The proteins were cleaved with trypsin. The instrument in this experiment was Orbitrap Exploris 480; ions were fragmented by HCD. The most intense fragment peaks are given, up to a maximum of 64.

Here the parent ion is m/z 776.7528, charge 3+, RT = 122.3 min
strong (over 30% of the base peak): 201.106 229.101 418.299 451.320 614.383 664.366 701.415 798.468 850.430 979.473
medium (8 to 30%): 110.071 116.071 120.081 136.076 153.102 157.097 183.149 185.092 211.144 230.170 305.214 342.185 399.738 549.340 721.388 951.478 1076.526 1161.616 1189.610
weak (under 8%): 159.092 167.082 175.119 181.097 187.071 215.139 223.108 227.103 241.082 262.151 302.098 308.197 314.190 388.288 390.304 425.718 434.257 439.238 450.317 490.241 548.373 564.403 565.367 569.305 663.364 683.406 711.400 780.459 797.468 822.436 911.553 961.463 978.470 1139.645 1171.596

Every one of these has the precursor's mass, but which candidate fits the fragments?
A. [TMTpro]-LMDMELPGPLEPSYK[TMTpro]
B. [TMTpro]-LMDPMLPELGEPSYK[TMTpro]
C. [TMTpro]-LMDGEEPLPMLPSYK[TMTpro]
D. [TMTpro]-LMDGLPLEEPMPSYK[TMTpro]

The answer is [TMTpro]-LMDGEEPLPMLPSYK[TMTpro], option C. b and y ions that find a matching peak: 8 for A, 8 for B, 15 for C and 9 for D.

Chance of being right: 99%
Labelled peaks:
- 136.08: imm. Y
- 157.10: internal PS-CO
- 167.08: internal PS-H2O
- 183.15: internal PL-CO
- 185.09: internal PS
- 187.07: internal GE
- 201.11: internal PM-CO
- 211.14: internal PL
- 227.10: internal EP
- 229.10: internal PM
- 302.10: internal DGE
- 305.21: cleaved tag
- 308.20: internal PLP
- 342.19: internal LPM
- 390.30: a1+
- 399.74: y4++
- 418.30: b1+
- 439.24: internal PLPM
- 451.32: y1+
- 549.34: b2+
- 614.38: y2+
- 664.37: b3+
- 683.41: y3-H2O+
- 701.42: y3+
- 721.39: b4+
- 780.46: y4-H2O+
- 798.47: y4+
- 822.44: a5+
- 850.43: b5+
- 911.55: y5+
- 951.48: a6+
- 961.46: b6-H2O+
- 979.47: b6+
- 1076.53: b7+
- 1139.65: y7+
- 1161.62: a8+
- 1171.60: b8-H2O+
- 1189.61: b8+